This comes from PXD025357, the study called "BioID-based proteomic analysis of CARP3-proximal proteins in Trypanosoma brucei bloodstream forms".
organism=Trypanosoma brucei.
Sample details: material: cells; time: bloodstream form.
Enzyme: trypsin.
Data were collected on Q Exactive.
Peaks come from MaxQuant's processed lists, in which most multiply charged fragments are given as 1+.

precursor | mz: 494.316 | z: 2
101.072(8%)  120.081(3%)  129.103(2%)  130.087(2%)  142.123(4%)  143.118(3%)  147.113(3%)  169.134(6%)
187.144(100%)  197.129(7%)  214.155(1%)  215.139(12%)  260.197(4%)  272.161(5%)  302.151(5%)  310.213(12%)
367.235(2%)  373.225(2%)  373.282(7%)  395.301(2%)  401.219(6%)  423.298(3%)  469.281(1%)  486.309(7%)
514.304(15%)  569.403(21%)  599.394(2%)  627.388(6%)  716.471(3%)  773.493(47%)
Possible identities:
* TIGFPVLIK - confident, 99%
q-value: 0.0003
Fragment ions:
120.081 imm. F
129.103 y1-H2O+
130.087 y1-NH3+
147.113 y1+
187.144 a2+
197.129 b2-H2O+
215.139 b2+
260.197 y2+
272.161 b3+
302.151 internal GFP
310.213 internal PVL
373.282 y3+
401.219 b4-H2O+
423.298 internal PVLI
569.403 y5+
716.471 y6+
773.493 y7+